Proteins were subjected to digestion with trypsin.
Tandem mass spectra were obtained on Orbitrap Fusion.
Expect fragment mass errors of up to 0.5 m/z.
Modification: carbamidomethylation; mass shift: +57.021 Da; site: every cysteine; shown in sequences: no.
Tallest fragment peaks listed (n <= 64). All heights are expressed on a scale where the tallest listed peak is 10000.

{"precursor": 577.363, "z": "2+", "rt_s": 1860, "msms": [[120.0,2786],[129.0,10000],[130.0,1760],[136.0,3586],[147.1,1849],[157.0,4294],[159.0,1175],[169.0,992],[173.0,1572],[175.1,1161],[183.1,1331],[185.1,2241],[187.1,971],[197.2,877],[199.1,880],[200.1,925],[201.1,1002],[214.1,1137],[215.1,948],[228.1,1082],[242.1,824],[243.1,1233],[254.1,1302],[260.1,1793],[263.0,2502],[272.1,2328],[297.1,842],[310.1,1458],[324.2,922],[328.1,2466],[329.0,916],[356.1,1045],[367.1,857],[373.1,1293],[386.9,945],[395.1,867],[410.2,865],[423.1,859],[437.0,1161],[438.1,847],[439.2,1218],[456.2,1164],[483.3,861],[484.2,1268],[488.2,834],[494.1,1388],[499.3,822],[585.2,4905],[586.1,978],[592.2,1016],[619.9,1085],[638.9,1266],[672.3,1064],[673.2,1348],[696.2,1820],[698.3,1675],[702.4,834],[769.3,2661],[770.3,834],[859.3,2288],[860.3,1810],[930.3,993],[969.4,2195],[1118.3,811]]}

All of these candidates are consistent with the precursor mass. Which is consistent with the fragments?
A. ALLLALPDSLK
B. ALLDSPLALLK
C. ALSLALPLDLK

ALSLALPLDLK, listed as C.

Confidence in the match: 98%
Peak labels: 129.0 is y1-H2O, 147.1 is y1, 157.0 is a2, 185.1 is b2, 242.1 is y2-H2O, 243.1 is y2-NH3, 254.1 is b3-H2O, 260.1 is y2, 272.1 is b3, 367.1 is b4-H2O, 456.2 is b5, 488.2 is y4, 585.2 is y5, 586.1 is y5 isotope, 698.3 is y6, 769.3 is y7, 770.3 is y7 isotope, 969.4 is y9